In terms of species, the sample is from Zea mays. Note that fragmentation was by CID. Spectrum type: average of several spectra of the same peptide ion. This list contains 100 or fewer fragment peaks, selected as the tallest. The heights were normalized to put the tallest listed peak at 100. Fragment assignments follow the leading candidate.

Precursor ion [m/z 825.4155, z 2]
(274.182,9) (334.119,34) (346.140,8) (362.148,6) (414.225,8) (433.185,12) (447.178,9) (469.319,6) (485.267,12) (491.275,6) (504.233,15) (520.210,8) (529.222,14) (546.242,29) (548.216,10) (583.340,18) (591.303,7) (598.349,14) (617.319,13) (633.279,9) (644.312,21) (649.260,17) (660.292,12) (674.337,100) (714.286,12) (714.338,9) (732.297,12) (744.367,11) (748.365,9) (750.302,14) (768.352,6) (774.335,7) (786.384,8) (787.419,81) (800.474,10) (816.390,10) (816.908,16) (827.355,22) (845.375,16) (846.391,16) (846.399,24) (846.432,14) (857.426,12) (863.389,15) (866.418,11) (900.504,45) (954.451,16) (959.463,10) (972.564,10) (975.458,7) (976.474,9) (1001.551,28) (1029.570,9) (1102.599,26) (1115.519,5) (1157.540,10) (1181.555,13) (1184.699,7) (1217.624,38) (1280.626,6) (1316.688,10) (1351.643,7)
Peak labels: {"y2+ +VR": 274.18, "y4+ +DD": 504.23, "y5+ +L": 617.32, "y6+ +G": 674.34, "y7+ +L": 787.42, "y8+ +I": 900.50, "y9+ +T": 1001.55, "y10+ +T": 1102.60, "y11+ +D": 1217.62, "y12+ +V": 1316.69, "b3+ +AMM": 334.12, "b4+ +V": 433.19, "b5+ +D": 548.22, "b6+ +T": 649.26, "b7+ +T": 750.30, "b8+ +I": 863.39, "b9+ +L": 976.47, "b7-H2O+": 732.30, "b8-H2O+": 845.38, "precursor-H2O++": 816.39, "internal MVD": 346.14, "internal MMV": 362.15, "internal MVDT": 447.18, "b8-H2O+ M+1": 846.39}
Peptide: AMMVDTTILGLDDVR
P(correct): 99%
Close rivals: none
Chemical formula: C69H120N18O24S2; Monoisotopic mass: 1648.8164 Da; Explained intensity: 56%; Cleavages seen: 10 of 14